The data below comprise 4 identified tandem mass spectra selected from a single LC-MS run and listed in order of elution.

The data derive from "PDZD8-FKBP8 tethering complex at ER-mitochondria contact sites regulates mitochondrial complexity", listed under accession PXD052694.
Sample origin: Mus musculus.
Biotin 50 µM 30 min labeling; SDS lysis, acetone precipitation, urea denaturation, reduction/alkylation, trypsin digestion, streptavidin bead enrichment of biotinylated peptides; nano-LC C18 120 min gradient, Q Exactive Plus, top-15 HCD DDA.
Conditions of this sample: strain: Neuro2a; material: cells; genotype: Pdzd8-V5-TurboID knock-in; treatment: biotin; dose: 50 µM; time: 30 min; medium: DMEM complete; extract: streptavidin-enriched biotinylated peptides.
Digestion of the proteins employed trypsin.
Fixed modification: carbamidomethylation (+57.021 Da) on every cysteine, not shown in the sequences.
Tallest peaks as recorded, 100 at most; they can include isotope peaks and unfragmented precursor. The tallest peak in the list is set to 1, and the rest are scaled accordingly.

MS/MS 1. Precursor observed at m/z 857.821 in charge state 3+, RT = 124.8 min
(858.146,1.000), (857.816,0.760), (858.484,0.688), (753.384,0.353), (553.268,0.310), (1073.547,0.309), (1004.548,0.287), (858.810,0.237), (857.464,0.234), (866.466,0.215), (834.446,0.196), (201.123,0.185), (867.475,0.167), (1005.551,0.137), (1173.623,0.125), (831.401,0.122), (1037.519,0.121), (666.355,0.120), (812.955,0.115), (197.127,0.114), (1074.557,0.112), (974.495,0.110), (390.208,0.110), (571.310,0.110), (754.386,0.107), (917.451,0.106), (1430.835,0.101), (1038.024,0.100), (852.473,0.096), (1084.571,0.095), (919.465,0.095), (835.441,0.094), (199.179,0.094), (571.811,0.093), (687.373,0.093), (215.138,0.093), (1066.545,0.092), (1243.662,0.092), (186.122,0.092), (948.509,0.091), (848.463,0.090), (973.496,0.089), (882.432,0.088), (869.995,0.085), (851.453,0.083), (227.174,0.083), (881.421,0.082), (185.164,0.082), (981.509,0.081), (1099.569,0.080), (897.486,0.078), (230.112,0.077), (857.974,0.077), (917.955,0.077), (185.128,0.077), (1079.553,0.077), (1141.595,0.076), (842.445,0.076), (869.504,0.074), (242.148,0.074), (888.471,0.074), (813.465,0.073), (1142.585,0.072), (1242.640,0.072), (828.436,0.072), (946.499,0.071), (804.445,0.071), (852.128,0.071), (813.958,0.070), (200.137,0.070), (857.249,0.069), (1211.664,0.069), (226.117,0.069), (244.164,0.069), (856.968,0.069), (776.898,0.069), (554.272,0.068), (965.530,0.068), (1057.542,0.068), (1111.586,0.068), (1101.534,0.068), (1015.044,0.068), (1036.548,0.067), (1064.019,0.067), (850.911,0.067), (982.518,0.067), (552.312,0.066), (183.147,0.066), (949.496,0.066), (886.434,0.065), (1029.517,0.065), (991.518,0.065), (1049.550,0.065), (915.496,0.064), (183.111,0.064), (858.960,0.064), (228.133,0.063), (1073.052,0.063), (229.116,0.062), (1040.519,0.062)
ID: LLSAGATRVYAILTHGIFSGPAISR (0.90)
Modifications: none; Explained intensity: 36%; Backbone bonds with an ion: 10 of 24
Annotation:
ion	m/z
a2	199.179
b2	227.174
b11^2	552.312
y11^2	571.310
y11^2+i	571.811
y7	687.373
b16-NH3^2	804.445
b16^2	812.955
y8	834.446
prec-NH3^3	852.128
b9-NH3	852.473
prec^3	857.816
prec^3+i	858.146
prec^3+2i	858.484
b9	869.504
y10	1004.548
y10+i	1005.551
b20^2	1015.044
y11	1141.595
y12	1242.640
b14	1430.835

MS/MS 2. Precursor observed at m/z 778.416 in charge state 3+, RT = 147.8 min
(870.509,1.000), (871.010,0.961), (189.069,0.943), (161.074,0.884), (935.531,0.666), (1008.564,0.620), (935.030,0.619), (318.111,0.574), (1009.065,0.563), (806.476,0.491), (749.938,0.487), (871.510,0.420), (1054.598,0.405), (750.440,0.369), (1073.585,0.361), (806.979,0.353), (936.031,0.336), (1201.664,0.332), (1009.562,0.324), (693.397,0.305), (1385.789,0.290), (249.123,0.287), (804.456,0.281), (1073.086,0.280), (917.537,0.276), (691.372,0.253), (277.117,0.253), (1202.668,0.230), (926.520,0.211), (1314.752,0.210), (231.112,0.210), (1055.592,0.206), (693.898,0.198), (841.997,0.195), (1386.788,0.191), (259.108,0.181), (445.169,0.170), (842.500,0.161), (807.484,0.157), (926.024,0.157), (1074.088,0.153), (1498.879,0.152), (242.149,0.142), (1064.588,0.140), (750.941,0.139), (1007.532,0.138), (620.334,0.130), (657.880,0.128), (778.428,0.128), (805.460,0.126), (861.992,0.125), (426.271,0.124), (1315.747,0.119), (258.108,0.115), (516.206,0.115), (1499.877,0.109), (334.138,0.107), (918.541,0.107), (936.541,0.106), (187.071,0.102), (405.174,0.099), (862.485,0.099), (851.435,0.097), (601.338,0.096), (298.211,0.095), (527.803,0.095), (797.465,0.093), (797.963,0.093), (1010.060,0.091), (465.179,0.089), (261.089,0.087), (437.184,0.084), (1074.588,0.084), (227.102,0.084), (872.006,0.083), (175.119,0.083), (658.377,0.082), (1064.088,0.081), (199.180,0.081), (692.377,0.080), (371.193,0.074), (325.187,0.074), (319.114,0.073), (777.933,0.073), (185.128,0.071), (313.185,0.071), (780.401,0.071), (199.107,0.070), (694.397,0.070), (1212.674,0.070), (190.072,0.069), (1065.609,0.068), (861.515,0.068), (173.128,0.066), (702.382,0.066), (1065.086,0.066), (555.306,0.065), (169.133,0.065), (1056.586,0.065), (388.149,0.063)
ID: GMEFEGAIIALFHLLATRTDK (0.99)
Modifications: none; Explained intensity: 89%; Backbone bonds with an ion: 15 of 20
Annotation:
ion	m/z
a2	161.074
int. AI	185.128
int. EG	187.071
b2	189.069
b2+i	190.072
int. GAI	242.149
int. EF-CO	249.123
int. EGA	258.108
int. EF-H2O	259.108
int. ME	261.089
int. EF	277.117
int. AII	298.211
b3	318.111
b3+i	319.114
int. FEG	334.138
int. EGAI	371.193
int. FEGA	405.174
a4	437.184
b4	465.179
y9^2	527.803
y10^2	601.338
y5	620.334
y11^2	657.880
y11^2+i	658.377
y6	691.372
y6+i	692.377
y12^2	693.397
y12^2+i	693.898
y12^2+2i	694.397
y13^2	749.938
y13^2+i	750.440
y13^2+2i	750.941
y7	804.456
y7+i	805.460
y14^2	806.476
y14^2+i	806.979
y14^2+2i	807.484
y15^2	841.997
y15^2+i	842.500
y16-NH3^2	861.992
y16-NH3^2+i	862.485
y16^2	870.509
y16^2+i	871.010
y16^2+2i	871.510
y16^2+3i	872.006
y8	917.537
y8+i	918.541
y17-H2O^2	926.024
y17-NH3^2	926.520
y17^2	935.030
y17^2+i	935.531
y17^2+2i	936.031
y17^2+3i	936.541
y18^2	1008.564
y18^2+i	1009.065
y18^2+2i	1009.562
y18^2+3i	1010.060
y9	1054.598
y9+i	1055.592
y9+2i	1056.586
y19-H2O^2	1064.088
y19-H2O^2+i	1064.588
y19-H2O^2+2i	1065.086
y19^2	1073.086
y19^2+i	1073.585
y19^2+2i	1074.088
y19^2+3i	1074.588
y10	1201.664
y10+i	1202.668
y11	1314.752
y11+i	1315.747
y12	1385.789
y12+i	1386.788
y13	1498.879
y13+i	1499.877

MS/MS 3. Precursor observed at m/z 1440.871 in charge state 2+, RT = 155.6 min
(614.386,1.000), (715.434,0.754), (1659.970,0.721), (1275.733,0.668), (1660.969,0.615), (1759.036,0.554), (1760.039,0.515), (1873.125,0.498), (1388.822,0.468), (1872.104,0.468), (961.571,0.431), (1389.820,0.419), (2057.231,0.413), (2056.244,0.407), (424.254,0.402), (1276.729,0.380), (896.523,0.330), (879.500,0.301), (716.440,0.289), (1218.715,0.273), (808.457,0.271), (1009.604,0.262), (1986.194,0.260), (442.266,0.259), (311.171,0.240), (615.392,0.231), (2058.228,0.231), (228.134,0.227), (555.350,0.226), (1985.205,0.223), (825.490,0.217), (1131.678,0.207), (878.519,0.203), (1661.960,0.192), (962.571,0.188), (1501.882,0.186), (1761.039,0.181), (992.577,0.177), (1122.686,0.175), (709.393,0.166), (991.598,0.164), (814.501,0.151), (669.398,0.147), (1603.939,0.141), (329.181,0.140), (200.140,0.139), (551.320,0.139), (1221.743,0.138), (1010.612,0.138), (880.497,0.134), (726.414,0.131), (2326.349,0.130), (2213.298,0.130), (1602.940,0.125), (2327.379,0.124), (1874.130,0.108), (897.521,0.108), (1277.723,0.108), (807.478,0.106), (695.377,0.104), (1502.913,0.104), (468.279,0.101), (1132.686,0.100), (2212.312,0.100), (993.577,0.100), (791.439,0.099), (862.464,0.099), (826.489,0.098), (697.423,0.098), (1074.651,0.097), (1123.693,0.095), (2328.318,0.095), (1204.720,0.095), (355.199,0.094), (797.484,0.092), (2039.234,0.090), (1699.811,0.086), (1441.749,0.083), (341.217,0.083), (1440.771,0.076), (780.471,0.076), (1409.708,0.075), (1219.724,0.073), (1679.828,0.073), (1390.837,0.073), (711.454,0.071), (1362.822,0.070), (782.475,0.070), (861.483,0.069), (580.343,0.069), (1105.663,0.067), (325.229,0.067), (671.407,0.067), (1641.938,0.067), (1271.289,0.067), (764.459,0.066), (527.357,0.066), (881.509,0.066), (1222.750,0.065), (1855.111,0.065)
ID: NITLLNGVAIIVGTIIGSGIFVTPTGVLK (0.90)
Modifications: none; Explained intensity: 87%; Backbone bonds with an ion: 22 of 28
Annotation:
ion	m/z
a2	200.140
b2	228.134
b3-H2O	311.171
b3	329.181
int. LLN	341.217
int. PTGV	355.199
b4-H2O	424.254
b4	442.266
int. PTGVL	468.279
a5	527.357
b5	555.350
y6	614.386
y6+i	615.392
b6	669.398
y7-H2O	697.423
b7-NH3	709.393
y7	715.434
y7+i	716.440
b7	726.414
y8-NH3	797.484
b8-H2O	807.478
b8-NH3	808.457
y8	814.501
b8	825.490
b8+i	826.489
b9-H2O	878.519
b9-NH3	879.500
b9-NH3+i	880.497
b9	896.523
b9+i	897.521
y9	961.571
y9+i	962.571
b10-H2O	991.598
b10-NH3	992.577
b10-NH3+i	993.577
b10	1009.604
b10+i	1010.612
y10	1074.651
b11-NH3	1105.663
b11	1122.686
b11+i	1123.693
y11	1131.678
y11+i	1132.686
b12-NH3	1204.720
y12	1218.715
y12+i	1219.724
b12	1221.743
b12+i	1222.750
y13	1275.733
y13+i	1276.729
y13+2i	1277.723
y14	1388.822
y14+i	1389.820
y15	1501.882
y16	1602.940
y16+i	1603.939
y17-H2O	1641.938
y17	1659.970
y17+i	1660.969
y17+2i	1661.960
y18	1759.036
y18+i	1760.039
y18+2i	1761.039
y19-NH3	1855.111
y19	1872.104
y20	1985.205
y20+i	1986.194
y21-NH3	2039.234
y21	2056.244
y21+i	2057.231
y21+2i	2058.228
y23	2212.312
y23+i	2213.298
y24	2326.349

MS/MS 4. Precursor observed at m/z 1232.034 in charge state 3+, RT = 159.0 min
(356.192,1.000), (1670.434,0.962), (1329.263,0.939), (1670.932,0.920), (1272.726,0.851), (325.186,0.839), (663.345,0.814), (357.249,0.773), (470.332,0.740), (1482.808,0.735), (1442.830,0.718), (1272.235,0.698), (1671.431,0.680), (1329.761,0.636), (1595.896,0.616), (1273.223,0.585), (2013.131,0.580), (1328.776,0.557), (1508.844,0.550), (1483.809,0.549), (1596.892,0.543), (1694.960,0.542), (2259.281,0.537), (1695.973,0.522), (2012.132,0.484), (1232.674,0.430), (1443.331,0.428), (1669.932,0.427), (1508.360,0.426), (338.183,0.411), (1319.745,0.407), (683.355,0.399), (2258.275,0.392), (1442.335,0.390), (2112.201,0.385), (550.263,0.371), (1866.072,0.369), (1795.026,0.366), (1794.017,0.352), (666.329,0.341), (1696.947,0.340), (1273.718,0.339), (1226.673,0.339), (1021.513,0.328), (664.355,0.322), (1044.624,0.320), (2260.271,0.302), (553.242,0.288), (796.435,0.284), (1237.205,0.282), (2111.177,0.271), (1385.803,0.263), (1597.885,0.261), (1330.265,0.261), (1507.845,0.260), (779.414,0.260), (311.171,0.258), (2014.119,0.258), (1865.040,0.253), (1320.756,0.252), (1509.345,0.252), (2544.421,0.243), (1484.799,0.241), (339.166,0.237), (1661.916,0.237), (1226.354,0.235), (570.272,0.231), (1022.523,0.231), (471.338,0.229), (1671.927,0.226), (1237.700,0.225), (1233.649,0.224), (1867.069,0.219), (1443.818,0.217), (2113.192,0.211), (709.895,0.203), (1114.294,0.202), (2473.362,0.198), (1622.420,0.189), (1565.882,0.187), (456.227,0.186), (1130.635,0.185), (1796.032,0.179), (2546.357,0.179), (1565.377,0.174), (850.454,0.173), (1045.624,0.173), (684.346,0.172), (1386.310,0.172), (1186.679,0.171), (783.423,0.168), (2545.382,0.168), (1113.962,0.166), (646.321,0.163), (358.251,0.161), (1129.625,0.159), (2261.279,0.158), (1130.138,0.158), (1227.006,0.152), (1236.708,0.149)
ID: QNLPNLMNLIATIFVFAVVIYFQGFRVDLPIK (0.90)
Modifications: none; Explained intensity: 63%; Backbone bonds with an ion: 18 of 31
Annotation:
ion	m/z
int. NLP	325.186
b3-H2O	338.183
b3-NH3	339.166
b3	356.192
y3	357.249
y3+i	358.251
int. PNLM	456.227
y4	470.332
y4+i	471.338
b5-NH3	550.263
int. PNLMN	570.272
b6-NH3	663.345
int. PNLMNL	683.355
b9-NH3	1021.513
b9-NH3+i	1022.523
y9	1044.624
y9+i	1045.624
y19^2	1129.625
prec-NH3^3	1226.354
y21^2	1236.708
y21^2+i	1237.205
y21^2+2i	1237.700
y22^2	1272.235
y11	1319.745
y11+i	1320.756
y23^2	1328.776
y25^2	1442.335
y25^2+i	1442.830
y25^2+2i	1443.331
y12	1482.808
y12+i	1483.809
y12+2i	1484.799
y26^2	1507.845
y13	1595.896
y13+i	1596.892
y13+2i	1597.885
y29^2	1669.932
y29^2+i	1670.434
y29^2+2i	1670.932
y29^2+3i	1671.431
y14	1694.960
y14+i	1695.973
y15	1794.017
y15+i	1795.026
y15+2i	1796.032
y16	1865.040
y17	2012.132
y17+i	2013.131
y17+2i	2014.119
y18	2111.177
y19	2258.275
y19+i	2259.281
y19+2i	2260.271
y19+3i	2261.279